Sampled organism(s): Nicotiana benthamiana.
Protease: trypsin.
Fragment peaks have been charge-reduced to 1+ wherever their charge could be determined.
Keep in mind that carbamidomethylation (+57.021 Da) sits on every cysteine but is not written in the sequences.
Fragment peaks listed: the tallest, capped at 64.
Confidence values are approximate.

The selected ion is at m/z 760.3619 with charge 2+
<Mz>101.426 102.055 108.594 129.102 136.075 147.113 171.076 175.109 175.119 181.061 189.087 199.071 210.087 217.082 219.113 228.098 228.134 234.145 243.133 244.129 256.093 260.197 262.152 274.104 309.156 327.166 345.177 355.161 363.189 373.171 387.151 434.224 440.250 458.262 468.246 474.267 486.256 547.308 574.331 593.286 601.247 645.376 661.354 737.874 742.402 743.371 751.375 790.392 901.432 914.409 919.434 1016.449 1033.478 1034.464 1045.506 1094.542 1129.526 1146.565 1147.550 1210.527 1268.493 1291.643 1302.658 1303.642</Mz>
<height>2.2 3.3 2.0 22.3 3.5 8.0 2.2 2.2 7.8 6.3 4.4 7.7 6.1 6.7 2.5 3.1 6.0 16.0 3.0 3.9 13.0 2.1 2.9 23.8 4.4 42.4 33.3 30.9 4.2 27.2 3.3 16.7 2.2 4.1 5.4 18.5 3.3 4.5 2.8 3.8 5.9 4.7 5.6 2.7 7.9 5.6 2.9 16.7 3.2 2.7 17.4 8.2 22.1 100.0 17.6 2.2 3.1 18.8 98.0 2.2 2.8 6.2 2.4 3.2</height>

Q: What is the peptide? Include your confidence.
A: ESGVIN(+0.98)EENIAESK
ID confidence: high, 98%

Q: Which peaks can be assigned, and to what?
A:
102.055 a(1)
129.102 y(1)-H2O
147.113 y(1)
189.087 a(2)
199.071 b(2)-H2O
217.082 b(2)
228.134 int(NI)
234.145 y(2)
244.129 int(SGV)
256.093 b(3)-H2O
274.104 b(3)
345.177 y(3)-H2O
355.161 b(4)-H2O
363.189 y(3)
373.171 b(4)
434.224 y(4)
458.262 a(5)
468.246 b(5)-H2O
486.256 b(5)
547.308 y(5)
661.354 y(6)
790.392 y(7)
901.432 y(8)-H2O
919.434 y(8)
1016.449 y(9)-H2O
1034.464 y(9)
1147.550 y(10)
1303.642 y(12)

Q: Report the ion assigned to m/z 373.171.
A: For m/z 373.171, the assignment is b(4): the first 4 residues (ESGV), charge 1+.

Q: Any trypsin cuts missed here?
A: None.